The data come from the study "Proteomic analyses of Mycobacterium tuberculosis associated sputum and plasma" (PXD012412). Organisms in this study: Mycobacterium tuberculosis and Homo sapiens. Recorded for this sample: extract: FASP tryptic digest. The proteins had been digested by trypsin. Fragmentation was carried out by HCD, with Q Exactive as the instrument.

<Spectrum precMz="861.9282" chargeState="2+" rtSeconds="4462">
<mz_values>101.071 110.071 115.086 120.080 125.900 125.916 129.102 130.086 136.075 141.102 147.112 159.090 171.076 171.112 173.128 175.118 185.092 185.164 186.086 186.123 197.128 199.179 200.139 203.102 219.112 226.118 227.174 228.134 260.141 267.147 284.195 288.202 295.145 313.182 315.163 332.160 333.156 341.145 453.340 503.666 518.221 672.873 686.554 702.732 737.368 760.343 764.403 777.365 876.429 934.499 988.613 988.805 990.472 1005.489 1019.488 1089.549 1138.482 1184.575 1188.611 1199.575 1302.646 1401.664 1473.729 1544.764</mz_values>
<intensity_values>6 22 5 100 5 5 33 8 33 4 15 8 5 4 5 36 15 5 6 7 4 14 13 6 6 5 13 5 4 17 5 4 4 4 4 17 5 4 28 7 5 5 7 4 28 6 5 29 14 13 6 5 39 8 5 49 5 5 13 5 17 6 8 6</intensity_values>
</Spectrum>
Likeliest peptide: TTFANVVNVCGNQSIR (confidence 0.99)
Theoretical neutral mass: 1721.8519 Da
Precursor error: -5.8 ppm
Backbone bonds with an ion: 9 of 15
Residues whose order the peaks leave open: F3-A4, C10-S14
Annotation:
ion	m/z
y1+	175.118
y2+	288.202
y7+	777.365
y8+	876.429
y9+	990.472
y10+	1089.549
y11+	1188.611
y12+	1302.646
b2+	203.102
y7-NH3+	760.343
b2-H2O+	185.092
b3-H2O+	332.160
b5-NH3+	518.221
internal-AN	186.086
internal-FA	219.112
internal-FAN	333.156
immonium Q	101.071
immonium F	120.080